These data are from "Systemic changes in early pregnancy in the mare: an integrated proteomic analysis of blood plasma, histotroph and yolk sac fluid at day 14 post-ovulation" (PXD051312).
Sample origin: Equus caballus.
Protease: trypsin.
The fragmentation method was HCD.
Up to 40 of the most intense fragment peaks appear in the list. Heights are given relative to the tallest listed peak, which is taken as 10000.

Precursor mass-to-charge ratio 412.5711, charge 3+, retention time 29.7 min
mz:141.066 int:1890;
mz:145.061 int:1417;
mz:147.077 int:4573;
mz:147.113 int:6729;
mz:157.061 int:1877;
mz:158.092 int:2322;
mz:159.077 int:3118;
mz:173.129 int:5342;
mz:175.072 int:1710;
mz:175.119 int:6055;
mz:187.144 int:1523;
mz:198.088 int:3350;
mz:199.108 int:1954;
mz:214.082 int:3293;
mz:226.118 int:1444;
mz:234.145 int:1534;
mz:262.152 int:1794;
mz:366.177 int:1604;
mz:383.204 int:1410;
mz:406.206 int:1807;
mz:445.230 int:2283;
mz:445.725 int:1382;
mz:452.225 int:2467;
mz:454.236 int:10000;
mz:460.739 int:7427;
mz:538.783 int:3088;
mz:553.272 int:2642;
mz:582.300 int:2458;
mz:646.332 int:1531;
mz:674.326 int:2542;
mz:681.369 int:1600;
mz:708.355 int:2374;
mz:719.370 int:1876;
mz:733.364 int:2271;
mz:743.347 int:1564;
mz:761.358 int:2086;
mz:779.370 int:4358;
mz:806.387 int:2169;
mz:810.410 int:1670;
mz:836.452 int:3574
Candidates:
  ASIKKGEEFVK (prob. 90%)
Molecular formula: C56H94N14O17; Calculated mass: 1234.6921 Da; Bond coverage: 4 of 10; Organism: Equus caballus; Observed mass: 1234.691 Da; Order taken from the database: A1-S2, I3-K4, G6-V10
Fragment ions:
141.066 b2-H2O
147.113 y1
159.077 b2
708.355 y6
836.452 y7